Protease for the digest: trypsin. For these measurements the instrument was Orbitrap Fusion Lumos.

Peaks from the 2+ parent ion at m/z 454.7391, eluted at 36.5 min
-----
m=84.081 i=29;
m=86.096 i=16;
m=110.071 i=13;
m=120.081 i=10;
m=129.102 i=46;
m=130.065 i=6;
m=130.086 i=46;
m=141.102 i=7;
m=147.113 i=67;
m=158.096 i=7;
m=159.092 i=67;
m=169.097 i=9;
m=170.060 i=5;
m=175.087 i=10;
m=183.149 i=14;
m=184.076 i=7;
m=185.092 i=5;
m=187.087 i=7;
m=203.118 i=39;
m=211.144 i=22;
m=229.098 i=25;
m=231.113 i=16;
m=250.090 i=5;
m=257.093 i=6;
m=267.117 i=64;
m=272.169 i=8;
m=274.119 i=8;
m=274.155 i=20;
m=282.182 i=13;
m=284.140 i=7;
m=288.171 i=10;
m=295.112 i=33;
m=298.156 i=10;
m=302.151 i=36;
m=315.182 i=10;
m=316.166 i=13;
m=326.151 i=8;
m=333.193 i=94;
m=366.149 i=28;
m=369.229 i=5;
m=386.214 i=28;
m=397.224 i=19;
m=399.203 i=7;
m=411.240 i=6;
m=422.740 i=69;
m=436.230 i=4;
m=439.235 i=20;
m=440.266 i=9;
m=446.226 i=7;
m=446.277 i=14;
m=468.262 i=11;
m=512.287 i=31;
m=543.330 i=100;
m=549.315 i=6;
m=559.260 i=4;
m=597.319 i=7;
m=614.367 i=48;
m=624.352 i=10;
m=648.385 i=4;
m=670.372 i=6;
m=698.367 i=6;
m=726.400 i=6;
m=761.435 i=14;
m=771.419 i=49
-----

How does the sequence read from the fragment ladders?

Precursor m/z 454.7391, charge 2+, neutral mass 907.464 Da.

From the C-terminus, the y series, with water plus one proton (19.018) as its origin:
y1 147.113: +128.095 = K
y2 333.193: +186.080 = W
y3 446.277: +113.084 = L/I
y4 543.330: +97.053 = P
y5 614.367: +71.037 = A
y6 761.435: +147.068 = F
Whole peptide (MH+) minus the last y ion: 147.04 = M(+15.99)

The b series goes from the N-terminus, and its starting value is a proton (1.007):
b2 295.112: +294.105 = perhaps F + M(+15.99), or M + Y (order unknown)
b3 366.149: +71.037 = A

The peptide M[+15.9949]FAPLWK is the match, with a theoretical mass of 907.463 Da. These steps cannot tell L from I.

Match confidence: almost certain
Matched peaks:
147.113  y1
333.193  y2
446.277  y3
543.330  y4
272.169  y4++
614.367  y5
761.435  y6
295.112  b2
366.149  b3
129.102  y1-H2O
130.086  y1-NH3
315.182  y2-H2O
316.166  y2-NH3
231.113  b2-CH4SO
302.151  b3-CH4SO
399.203  b4-CH4SO
512.287  b5-CH4SO
698.367  b6-CH4SO
267.117  a2
422.740  parent-CH4SO++
446.226  parent-NH3++
141.102  int AP-CO
169.097  int AP
183.149  int PL-CO
211.144  int PL
282.182  int APL
397.224  int PLW
468.262  int APLW
84.081  imm K-NH3
86.096  imm L/I
120.081  imm F
159.092  imm W